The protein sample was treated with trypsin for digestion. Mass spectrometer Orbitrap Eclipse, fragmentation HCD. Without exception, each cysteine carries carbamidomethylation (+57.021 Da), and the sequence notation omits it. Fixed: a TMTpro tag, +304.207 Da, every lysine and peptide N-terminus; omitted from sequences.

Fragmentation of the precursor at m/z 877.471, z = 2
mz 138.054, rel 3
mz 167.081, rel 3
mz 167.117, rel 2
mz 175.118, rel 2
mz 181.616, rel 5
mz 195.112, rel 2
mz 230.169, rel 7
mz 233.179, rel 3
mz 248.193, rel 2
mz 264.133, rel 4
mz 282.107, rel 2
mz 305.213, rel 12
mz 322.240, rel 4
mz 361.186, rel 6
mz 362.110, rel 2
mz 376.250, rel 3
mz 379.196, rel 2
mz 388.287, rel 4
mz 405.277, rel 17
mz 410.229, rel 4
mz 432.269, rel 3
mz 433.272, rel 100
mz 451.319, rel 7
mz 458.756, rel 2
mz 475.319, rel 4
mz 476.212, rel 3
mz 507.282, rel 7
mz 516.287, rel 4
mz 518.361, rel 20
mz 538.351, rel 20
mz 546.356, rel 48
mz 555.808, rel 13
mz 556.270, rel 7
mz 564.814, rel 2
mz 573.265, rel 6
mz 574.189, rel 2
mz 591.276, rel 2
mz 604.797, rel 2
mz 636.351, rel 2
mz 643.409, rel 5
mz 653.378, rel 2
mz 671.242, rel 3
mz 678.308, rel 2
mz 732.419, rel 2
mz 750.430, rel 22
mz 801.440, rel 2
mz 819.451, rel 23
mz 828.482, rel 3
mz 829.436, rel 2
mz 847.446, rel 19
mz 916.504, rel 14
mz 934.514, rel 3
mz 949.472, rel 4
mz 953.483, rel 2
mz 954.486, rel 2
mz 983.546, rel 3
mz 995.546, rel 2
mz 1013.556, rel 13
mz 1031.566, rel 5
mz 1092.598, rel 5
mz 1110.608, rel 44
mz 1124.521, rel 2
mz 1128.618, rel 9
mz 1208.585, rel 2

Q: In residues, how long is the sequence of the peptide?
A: It has 10 residues.

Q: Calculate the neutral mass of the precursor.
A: Neutral mass: 1752.927 Da; formula: (m/z − 1.00728) × 2.

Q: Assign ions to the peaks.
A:
mz,ion
451.319,y1 +K
538.351,y2 +S
653.378,y3 +D
750.430,y4 +P
556.270,y7++ +PPS(+79.97)
1208.585,y8 +P
604.797,y8++
433.272,b1 +Q
546.356,b2 +I
643.409,b3 +P
636.351,y3-NH3
732.419,y4-H2O
819.451,y5-H3PO4
410.229,y5-H3PO4++
916.504,y6-H3PO4
458.756,y6-H3PO4++
1013.556,y7-H3PO4
507.282,y7-H3PO4++
1110.608,y8-H3PO4
555.808,y8-H3PO4++
405.277,a1
518.361,a2
828.482,parent-H3PO4++
167.117,int. PP-CO
195.112,int. PP
362.110,int. PPS(+79.97)
574.189,int. PPS(+79.97)PD
671.242,int. PPPS(+79.97)PD
305.213,whole tag

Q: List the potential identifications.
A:
1) QIPPPS(+79.97)PDSK: 99%